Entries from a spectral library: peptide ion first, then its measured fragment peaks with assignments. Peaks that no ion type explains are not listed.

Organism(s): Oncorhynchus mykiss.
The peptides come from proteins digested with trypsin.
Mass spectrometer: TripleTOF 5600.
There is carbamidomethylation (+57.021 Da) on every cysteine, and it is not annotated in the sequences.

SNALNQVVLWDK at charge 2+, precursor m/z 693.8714
```text
  202.085   62 [b2]
  256.095   27 [b3-NH3]
  273.120   89 [b3]
  415.200   35 [LWD internal]
  448.218   71 [y3]
  561.312   61 [y4]
  759.440   35 [y6]
  887.507   44 [y7]
  1001.541   100 [y8]
  1114.614   35 [y9]
```
Estimated confidence: near certain, 99%

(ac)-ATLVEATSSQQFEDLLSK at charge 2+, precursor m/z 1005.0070
```text
  234.148   23 [y2]
  310.179   76 [b3-H2O]
  328.186   95 [b3]
  427.254   100 [b4]
  538.281   23 [b5-H2O]
  545.277   23 [y9-H2O 2+]
  556.288   53 [b5]
  704.382   18 [y6]
  851.440   17 [y7]
  979.501   17 [y8]
  1089.538   12 [y9-H2O]
  1107.552   23 [y9]
  1281.635   17 [y11]
  1382.694   35 [y12]
  1453.715   29 [y13]
```
Estimated confidence: near certain, 99%